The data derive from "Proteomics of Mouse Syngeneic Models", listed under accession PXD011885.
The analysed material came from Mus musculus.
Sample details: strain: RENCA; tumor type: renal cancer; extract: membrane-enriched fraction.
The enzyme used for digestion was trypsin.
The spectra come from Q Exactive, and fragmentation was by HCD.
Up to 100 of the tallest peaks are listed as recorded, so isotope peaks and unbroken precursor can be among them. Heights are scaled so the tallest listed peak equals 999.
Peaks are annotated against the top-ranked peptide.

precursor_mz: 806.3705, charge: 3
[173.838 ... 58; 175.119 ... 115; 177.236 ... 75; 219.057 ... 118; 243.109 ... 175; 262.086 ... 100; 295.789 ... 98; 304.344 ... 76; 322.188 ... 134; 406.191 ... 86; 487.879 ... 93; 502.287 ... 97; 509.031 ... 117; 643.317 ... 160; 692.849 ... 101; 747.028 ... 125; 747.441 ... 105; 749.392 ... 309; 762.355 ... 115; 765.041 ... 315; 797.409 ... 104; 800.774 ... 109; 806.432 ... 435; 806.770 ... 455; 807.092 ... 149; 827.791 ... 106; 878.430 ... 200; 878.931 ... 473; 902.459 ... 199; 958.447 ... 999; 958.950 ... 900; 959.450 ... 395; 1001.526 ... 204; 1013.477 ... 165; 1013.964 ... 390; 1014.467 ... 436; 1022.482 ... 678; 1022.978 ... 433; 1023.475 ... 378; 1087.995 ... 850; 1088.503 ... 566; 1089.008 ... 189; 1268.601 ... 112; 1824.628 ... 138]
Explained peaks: 175.119 is y1, 243.109 is b3, 322.188 is y2, 643.317 is y10^2, 692.849 is y11^2, 749.392 is y12^2, 878.430 is y14^2, 958.447 is y15^2, 958.950 is y15^2 isotope, 959.450 is y15^2 2nd isotope, 1013.477 is y16-H2O^2, 1013.964 is y16-NH3^2, 1014.467 is y16-NH3^2 isotope, 1022.482 is y16^2, 1022.978 is y16^2 isotope, 1023.475 is y16^2 2nd isotope, 1087.995 is y17^2, 1088.503 is y17^2 isotope, 1089.008 is y17^2 2nd isotope, 1268.601 is y10-NH3
Assignment: GGQMQC(cam)EELVAYLRDESEFR
Conf.: 90%
Molecular formula: C101H157N29O36S2; Monoisotopic mass: 2416.0787 Da; Matched intensity: 66%; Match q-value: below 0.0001; From protein: Integrin alpha-V (Itgav, P43406); Protein positions: 560-579